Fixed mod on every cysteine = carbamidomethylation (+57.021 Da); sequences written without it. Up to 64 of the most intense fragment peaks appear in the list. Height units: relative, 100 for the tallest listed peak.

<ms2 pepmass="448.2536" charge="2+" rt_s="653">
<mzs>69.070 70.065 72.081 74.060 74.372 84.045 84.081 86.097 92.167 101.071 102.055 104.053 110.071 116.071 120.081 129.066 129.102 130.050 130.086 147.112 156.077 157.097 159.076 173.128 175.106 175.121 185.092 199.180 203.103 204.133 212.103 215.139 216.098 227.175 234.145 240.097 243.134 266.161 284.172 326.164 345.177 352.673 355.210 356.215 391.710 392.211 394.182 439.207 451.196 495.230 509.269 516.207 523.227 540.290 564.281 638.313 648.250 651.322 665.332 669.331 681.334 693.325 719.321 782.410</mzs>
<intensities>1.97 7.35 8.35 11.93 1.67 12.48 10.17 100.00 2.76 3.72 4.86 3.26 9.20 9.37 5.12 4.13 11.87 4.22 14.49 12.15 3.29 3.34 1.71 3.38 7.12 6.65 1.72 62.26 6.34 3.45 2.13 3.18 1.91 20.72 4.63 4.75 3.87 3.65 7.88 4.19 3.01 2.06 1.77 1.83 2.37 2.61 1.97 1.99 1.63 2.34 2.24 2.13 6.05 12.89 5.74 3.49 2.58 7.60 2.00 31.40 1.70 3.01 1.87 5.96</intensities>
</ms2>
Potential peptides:
  IIEGGAAHK, near certain, 99%
Mods: none
Cleavages seen: 6 of 8
Observed mass: 894.493 Da
Labelled peaks:
| m/z | ion |
|---|---|
| 147.112 | y1 |
| 284.172 | y2 |
| 355.210 | y3 |
| 540.290 | y6 |
| 669.331 | y7 |
| 782.410 | y8 |
| 391.710 | y8^2 |
| 227.175 | b2 |
| 356.215 | b3 |
| 129.102 | y1-18 |
| 130.086 | y1-17 |
| 266.161 | y2-18 |
| 651.322 | y7-18 |
| 326.164 | y7-18^2 |
| 199.180 | a2 |
| 101.071 | GA-28 internal |
| 129.066 | GA internal |
| 215.139 | IE-28 internal |
| 243.134 | IE internal |
| 84.045 | E-18 immonium |
| 84.081 | K-17 immonium |
| 86.097 | L/I immonium |
| 102.055 | E immonium |
| 110.071 | H immonium |

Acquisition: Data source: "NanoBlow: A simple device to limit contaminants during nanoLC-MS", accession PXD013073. Sample organism: Mus musculus. Conditions of this sample: material: brain tryptic digest; dose: 100 ng peptide injected. Enzymatic digestion was performed using trypsin. Which instrument and fragmentation? Q Exactive and HCD.